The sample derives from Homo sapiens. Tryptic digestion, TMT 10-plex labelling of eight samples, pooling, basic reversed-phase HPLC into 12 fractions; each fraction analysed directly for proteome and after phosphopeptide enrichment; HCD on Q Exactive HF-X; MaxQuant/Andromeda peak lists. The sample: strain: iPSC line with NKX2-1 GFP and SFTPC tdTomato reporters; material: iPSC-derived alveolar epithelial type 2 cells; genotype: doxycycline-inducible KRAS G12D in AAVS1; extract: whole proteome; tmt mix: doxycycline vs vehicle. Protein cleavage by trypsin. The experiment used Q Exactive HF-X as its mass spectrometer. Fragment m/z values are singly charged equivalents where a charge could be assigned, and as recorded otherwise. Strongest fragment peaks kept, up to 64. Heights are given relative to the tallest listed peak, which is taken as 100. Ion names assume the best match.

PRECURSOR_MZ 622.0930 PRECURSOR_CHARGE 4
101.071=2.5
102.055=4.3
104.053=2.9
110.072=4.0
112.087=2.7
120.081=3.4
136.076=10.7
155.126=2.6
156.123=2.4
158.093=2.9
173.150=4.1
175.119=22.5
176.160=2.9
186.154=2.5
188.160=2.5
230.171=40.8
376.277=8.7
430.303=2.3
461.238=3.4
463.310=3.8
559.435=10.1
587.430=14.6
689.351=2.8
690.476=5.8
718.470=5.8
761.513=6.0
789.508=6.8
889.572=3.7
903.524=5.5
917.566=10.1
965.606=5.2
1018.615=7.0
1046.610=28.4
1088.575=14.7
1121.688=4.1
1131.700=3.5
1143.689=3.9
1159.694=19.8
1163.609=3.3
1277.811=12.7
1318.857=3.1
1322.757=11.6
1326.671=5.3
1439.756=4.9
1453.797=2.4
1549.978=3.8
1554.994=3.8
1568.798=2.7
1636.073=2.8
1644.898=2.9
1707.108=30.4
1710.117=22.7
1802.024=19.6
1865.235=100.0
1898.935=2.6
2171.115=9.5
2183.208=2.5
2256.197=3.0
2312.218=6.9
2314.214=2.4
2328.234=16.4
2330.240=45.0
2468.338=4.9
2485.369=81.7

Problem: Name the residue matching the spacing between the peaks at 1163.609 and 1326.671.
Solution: Between the peaks lies a gap of 163.062, matching tyrosine (Y), for which the residue mass is 163.063.

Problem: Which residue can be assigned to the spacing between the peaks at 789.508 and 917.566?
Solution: Observed 128.058, residue mass 128.059, matched to glutamine (Q).

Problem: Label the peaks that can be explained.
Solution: y(1) = 175.12, y(5) = 903.52, y(7) = 1163.61, y(8) = 1326.67, y(9) = 1439.76, y(10) = 1568.80, y(13) = 1898.94, b(1) = 587.43, b(2) = 718.47, b(3) = 789.51, b(4) = 917.57, b(5) = 1046.61, b(6) = 1159.69, b(7) = 1322.76, b(8) = 1453.80, y(1)-NH3 = 158.09, a(1) = 559.44, a(2) = 690.48, a(3) = 761.51, a(4) = 889.57, a(5) = 1018.62, a(6) = 1131.70, parent = 2485.37, immonium Q = 101.07, immonium E = 102.06, immonium M = 104.05, immonium R-NH3 = 112.09, immonium Y = 136.08, cleaved tag = 230.17

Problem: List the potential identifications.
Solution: [TMT6plex]-K[TMT6plex]MAQELYMEQK[TMT6plex]NER
How sure: 0.99
Close rivals: none close

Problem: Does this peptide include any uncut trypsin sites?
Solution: Missed after K1 and K11; count 2.

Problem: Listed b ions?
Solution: b1, b2, b3, b4, b5, b6, b7 and b8.

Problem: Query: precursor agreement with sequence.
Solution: The theoretical value, m/z 622.0932, yields a relative error of -0.3 ppm.